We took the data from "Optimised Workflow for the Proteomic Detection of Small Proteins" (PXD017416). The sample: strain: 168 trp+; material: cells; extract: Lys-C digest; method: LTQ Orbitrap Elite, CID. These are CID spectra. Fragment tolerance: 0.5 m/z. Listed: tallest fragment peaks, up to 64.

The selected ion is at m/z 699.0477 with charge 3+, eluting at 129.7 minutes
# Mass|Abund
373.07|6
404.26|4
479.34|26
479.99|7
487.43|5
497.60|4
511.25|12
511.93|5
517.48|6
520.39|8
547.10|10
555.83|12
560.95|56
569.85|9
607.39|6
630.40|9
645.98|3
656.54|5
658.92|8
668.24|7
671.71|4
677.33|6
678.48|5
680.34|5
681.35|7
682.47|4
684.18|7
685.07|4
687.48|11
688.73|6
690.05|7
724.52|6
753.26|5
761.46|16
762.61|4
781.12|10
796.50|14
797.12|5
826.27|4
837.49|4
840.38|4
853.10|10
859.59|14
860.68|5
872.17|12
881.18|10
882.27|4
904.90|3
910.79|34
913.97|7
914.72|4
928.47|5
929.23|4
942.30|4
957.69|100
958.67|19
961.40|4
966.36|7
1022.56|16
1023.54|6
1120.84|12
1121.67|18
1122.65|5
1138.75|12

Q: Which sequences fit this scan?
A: QFDISERYVPVMLISIGK (99%)

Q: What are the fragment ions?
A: y9 (957.69); b9-H2O++ (560.95); y16++ (910.79); y9++ (479.34); y9 isotope (958.67); b8-NH3 (1022.56); y7 (761.46); y14++ (796.50); b7-NH3 (859.59); b9 (1138.75); b13-H2O++ (781.12); b15-H2O++ (881.18); y15++ (853.10); b9++ (569.85); y6 (630.40); b11-H2O++ (658.92); b8-NH3 isotope (1023.54); y5 (517.48); y4 (404.26); y7 isotope (762.61)

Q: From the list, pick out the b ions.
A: b9.

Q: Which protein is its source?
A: Putative NAD(P)H nitroreductase YodC (yodC, P81102), residues 165 to 182.

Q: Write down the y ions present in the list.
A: y4, y5, y6, y7, y9, y14, y15 and y16.